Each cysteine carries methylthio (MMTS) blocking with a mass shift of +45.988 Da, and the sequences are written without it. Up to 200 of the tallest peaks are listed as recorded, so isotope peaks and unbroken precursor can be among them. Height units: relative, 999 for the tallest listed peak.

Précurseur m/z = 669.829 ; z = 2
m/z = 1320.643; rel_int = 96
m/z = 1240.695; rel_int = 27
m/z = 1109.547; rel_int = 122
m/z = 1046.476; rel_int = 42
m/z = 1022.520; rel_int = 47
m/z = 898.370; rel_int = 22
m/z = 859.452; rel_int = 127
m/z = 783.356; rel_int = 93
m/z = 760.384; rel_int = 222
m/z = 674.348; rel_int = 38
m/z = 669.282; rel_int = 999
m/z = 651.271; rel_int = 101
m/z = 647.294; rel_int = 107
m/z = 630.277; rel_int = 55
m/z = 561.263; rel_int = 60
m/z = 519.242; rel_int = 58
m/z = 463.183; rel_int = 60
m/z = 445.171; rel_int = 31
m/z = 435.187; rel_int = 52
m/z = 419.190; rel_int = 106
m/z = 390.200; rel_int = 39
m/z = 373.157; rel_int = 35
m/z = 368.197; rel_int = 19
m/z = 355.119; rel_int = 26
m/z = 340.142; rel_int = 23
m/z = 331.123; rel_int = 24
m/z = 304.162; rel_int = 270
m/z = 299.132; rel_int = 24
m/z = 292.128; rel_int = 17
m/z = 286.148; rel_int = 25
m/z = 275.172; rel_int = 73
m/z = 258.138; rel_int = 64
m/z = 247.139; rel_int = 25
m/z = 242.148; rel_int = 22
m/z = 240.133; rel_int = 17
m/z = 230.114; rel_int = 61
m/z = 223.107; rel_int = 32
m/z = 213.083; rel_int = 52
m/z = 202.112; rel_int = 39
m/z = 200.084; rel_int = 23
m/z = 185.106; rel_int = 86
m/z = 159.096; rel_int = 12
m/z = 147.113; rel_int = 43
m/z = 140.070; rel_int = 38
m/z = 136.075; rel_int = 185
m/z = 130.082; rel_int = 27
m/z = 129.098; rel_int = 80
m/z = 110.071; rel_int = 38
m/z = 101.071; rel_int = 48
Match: QTSYVIQEDQK
Estimated confidence: 0.99
Other candidates: none close
Monoisotopic mass: 1337.6463 Da | Precursor neutral mass: 1337.643 Da | Termini: one end was not made by the enzyme | Residues whose order the peaks leave open: Q1-T2
Ions assigned: 760.38: y6, 136.08: Y immonium, 859.45: y7, 1109.55: y9, 647.29: y5, 275.17: y2, 230.11: b2, 463.18: b4-NH3, 561.26: b5-H2O, 519.24: y4, 630.28: y5-NH3, 101.07: a1, 1022.52: y8, 147.11: y1, 1046.48: b9-H2O, 390.20: y3, 674.35: b6-H2O, 299.13: b3-H2O, 242.15: IQ internal

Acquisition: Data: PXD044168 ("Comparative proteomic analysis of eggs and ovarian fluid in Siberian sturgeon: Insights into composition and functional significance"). In terms of species, the sample is from Acipenser baerii. The digestion used trypsin. The measurements were made on Orbitrap Exploris 480.